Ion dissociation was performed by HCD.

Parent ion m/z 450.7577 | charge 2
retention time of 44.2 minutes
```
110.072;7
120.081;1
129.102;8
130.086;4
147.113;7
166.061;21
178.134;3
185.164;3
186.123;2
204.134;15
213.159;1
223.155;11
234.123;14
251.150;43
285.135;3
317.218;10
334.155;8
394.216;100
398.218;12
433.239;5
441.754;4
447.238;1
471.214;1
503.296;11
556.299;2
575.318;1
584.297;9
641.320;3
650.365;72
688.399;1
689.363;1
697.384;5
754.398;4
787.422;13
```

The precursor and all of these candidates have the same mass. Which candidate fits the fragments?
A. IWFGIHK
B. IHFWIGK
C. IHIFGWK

B, namely IHFWIGK.

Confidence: 85%
Not ruled out: LHFWLGK (15%)
Peak assignments (top candidate): [(110.072, "immonium H"), (120.081, "immonium F"), (129.102, "y(1)-18"), (130.086, "y(1)-17"), (147.113, "y(1)"), (186.123, "y(2)-18"), (204.134, "y(2)"), (223.155, "a(2)"), (251.150, "b(2)"), (285.135, "HF internal"), (317.218, "y(3)"), (334.155, "FW internal"), (394.216, "y(6)(2+)"), (398.218, "b(3)"), (441.754, "precursor-18(2+)"), (447.238, "FWI internal"), (471.214, "HFW internal"), (503.296, "y(4)"), (556.299, "a(4)"), (584.297, "b(4)"), (650.365, "y(5)"), (697.384, "b(5)"), (754.398, "b(6)"), (787.422, "y(6)")]